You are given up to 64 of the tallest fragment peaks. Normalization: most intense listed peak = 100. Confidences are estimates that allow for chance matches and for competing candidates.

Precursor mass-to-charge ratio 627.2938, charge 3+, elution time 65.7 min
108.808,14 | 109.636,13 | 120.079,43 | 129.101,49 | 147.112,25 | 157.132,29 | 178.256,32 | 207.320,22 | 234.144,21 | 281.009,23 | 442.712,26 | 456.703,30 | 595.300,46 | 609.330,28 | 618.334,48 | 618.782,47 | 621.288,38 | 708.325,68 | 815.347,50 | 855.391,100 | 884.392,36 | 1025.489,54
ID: IADDRDEPIFSGNSESK (good)
Modified residues: none | Molecular formula: C78H122N22O32 | Calculated monoisotopic mass: 1878.8595 Da | Bond coverage: 7 of 16 | Measured neutral mass: 1878.860 Da | Residues the ladder does not order: I1-E7, G12-E15
Identified fragments:
108.808,14 <none> | 109.636,13 <none> | 120.079,43 <imm F> | 129.101,49 <y1-H2O> | 147.112,25 <y1> | 157.132,29 <a2> | 178.256,32 <none> | 207.320,22 <none> | 234.144,21 <y2> | 281.009,23 <none> | 442.712,26 <none> | 456.703,30 <b8++> | 595.300,46 <none> | 609.330,28 <none> | 618.334,48 <none> | 618.782,47 <none> | 621.288,38 <y6> | 708.325,68 <y7> | 815.347,50 <b7> | 855.391,100 <y8> | 884.392,36 <none> | 1025.489,54 <b9>

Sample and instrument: The sample: organism: Saccharomyces cerevisiae. Proteins were cut into peptides with trypsin. Tandem mass spectra were obtained by HCD.